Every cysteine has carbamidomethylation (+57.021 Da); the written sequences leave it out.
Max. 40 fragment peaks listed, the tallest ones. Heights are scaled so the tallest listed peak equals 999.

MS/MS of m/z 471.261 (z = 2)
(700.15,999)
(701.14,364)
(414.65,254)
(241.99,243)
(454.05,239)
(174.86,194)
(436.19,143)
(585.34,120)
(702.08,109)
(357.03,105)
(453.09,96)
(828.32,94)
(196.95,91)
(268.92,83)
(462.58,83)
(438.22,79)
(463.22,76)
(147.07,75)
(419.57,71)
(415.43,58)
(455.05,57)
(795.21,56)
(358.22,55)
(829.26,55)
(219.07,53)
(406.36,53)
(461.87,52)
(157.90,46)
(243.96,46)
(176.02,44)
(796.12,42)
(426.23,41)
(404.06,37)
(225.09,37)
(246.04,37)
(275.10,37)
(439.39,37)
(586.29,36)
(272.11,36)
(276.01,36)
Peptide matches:
#1 IKDFYQK (prob. 0.99)
Mods: none
Formula: C45H68N10O12
Calculated monoisotopic mass: 940.5018 Da
Explained intensity: 57%
Cleavages seen: 6 of 6
From protein: Protein YhjJ (yhjJ, P37648)
Residues whose order the peaks leave open: none
Fragment ions:
ion	m/z
y5	700.15
y5 M+1	701.14
y6^2	414.65
b2	241.99
y4	585.34
b3	357.03
y6	828.32
y3	438.22
y1	147.07
b6	795.21
y6 M+1	829.26
b2-17	225.09
y2	275.10
y4 M+1	586.29

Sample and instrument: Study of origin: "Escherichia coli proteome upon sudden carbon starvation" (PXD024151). Source species: Escherichia coli. The sample: material: cells. The peptides come from proteins digested with trypsin. How were the spectra acquired? On LTQ Orbitrap Elite, using CID. Low-resolution MS/MS; allow 0.5 m/z on fragment masses.